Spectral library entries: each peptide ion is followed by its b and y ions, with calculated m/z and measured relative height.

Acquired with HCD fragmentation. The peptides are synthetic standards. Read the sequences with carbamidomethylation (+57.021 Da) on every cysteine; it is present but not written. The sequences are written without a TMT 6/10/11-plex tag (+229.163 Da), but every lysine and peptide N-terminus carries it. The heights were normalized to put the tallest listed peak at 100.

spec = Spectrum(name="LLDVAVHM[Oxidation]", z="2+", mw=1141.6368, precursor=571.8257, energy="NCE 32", peakList=[(166.053, 7, "y1"), (303.112, 41, "y2"), (343.254, 5, "b1"), (402.181, 5, "y3"), (456.338, 4, "b2"), (473.218, 2, "y4"), (489.303, 25, "b7 2+"), (571.365, 35, "b3"), (670.434, 22, "b4"), (741.471, 87, "b5"), (840.539, 100, "b6"), (977.598, 2, "b7")])

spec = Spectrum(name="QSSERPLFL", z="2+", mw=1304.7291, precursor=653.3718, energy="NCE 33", peakList=[(132.102, 2, "y1"), (279.170, 40, "y2"), (358.229, 47, "b1"), (409.222, 100, "b5 2+"), (445.261, 16, "b2"), (457.748, 3, "b6 2+"), (489.307, 26, "y4"), (514.290, 30, "b7 2+"), (532.293, 14, "b3"), (587.825, 65, "b8 2+"), (645.408, 26, "y5"), (661.335, 31, "b4"), (774.451, 5, "y6"), (817.437, 14, "b5"), (861.483, 7, "y7"), (948.515, 38, "y8")])

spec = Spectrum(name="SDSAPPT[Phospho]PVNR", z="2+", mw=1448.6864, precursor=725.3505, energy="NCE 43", peakList=[(175.119, 42, "y1"), (289.162, 14, "y2"), (317.202, 11, "b1"), (388.230, 4, "y3"), (432.229, 60, "b2"), (485.283, 78, "y4"), (519.261, 64, "b3"), (590.298, 100, "b4"), (687.351, 11, "b5")])

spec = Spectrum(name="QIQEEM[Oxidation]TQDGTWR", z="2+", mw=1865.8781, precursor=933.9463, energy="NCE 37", peakList=[(175.119, 21, "y1"), (358.229, 62, "b1"), (361.198, 7, "y2"), (462.246, 2, "y3"), (471.313, 27, "b2"), (519.267, 100, "y4"), (599.371, 21, "b3"), (634.294, 4, "y5"), (728.414, 21, "b4"), (762.353, 15, "y6"), (857.457, 22, "b5"), (863.401, 8, "y7"), (1004.492, 2, "b6"), (1105.540, 1, "b7"), (1348.625, 1, "b9")])

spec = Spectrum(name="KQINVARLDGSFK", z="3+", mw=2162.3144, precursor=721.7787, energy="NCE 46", peakList=[(294.218, 14, "b1 2+"), (358.247, 41, "b2 2+"), (376.276, 98, "y1"), (414.789, 20, "b3 2+"), (471.810, 100, "b4 2+"), (521.345, 27, "b5 2+"), (523.344, 25, "y2"), (556.863, 22, "b6 2+"), (587.428, 37, "b1"), (610.376, 11, "y3"), (611.361, 5, "y9 2+"), (634.914, 9, "b7 2+"), (667.398, 70, "y4"), (715.487, 24, "b2"), (748.969, 20, "b9 2+"), (782.425, 20, "y5"), (828.571, 9, "b3"), (895.509, 14, "y6"), (942.614, 16, "b4"), (1041.682, 7, "b5"), (1268.820, 4, "b7")])

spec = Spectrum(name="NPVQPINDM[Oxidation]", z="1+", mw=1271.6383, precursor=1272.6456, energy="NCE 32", peakList=[(166.053, 2, "y1"), (344.213, 42, "b1"), (395.123, 4, "y3"), (441.266, 10, "b2"), (540.334, 42, "b3"), (605.260, 17, "y5"), (668.393, 100, "b4"), (733.319, 1, "y6"), (765.446, 5, "b5"), (878.530, 13, "b6"), (929.440, 3, "y8"), (992.573, 7, "b7"), (1107.600, 13, "b8")])

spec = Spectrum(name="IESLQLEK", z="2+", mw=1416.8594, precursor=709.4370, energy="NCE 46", peakList=[(343.254, 70, "b1"), (376.276, 65, "y1"), (472.297, 100, "b2"), (505.318, 25, "y2"), (559.329, 78, "b3"), (618.402, 17, "y3"), (672.413, 33, "b4"), (746.461, 10, "y4"), (800.472, 41, "b5"), (1042.598, 7, "b7")])